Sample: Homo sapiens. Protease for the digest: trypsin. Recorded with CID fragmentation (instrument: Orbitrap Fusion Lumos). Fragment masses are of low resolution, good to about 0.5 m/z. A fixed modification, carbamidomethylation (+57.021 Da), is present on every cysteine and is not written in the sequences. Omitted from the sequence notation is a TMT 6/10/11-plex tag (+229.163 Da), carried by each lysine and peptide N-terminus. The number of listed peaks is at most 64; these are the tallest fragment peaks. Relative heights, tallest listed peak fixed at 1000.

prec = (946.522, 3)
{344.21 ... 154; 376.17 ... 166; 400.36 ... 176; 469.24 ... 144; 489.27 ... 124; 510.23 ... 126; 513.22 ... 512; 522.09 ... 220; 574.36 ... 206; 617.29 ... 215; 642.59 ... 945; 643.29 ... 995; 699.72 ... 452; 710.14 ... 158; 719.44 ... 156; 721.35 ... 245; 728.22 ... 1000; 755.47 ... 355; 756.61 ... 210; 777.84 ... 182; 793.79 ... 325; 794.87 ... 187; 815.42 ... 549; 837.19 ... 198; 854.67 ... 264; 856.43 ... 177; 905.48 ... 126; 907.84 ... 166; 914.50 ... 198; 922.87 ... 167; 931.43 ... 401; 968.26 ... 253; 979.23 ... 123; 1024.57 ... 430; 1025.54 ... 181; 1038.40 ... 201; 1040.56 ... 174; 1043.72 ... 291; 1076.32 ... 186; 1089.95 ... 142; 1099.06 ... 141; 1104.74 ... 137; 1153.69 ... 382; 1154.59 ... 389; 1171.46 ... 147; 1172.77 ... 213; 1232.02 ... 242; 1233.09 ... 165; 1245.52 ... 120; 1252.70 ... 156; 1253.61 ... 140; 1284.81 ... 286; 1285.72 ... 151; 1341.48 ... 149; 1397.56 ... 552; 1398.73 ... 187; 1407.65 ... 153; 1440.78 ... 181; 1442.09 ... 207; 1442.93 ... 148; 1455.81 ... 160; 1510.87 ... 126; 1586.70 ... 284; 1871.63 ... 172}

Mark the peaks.
728.22 b11^2; 642.59 y3; 1397.56 b10; 815.42 b5; 513.22 y2; 699.72 b10^2; 1024.57 y7; 1154.59 b8-NH3 or b19-H2O^2; 1153.69 y8; 755.47 y4; 793.79 b12^2; 1043.72 b7; 1284.81 b9; 854.67 y5; 721.35 y11^2; 1232.02 b20^2 or y20-NH3^2; 756.61 y4 isotope; 914.50 b6; 1398.73 b10 isotope; 1076.32 y17^2; 777.84 y12^2; 1440.78 y11; 907.84 b14^2; 376.17 y1; 1252.70 y9; 1285.72 b9 isotope; 1171.46 b8; 469.24 b2-H2O; 1099.06 b18^2; 1253.61 y9 isotope

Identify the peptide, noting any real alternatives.
EQEAQVEQLLGMVEGLVLEHK (99%)

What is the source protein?
GTPase IMAP family member 1 (GIMAP1, Q8WWP7), residues 196 to 216.

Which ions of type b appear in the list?
b5, b6, b7, b8, b9, b10, b11, b12, b14 and b18.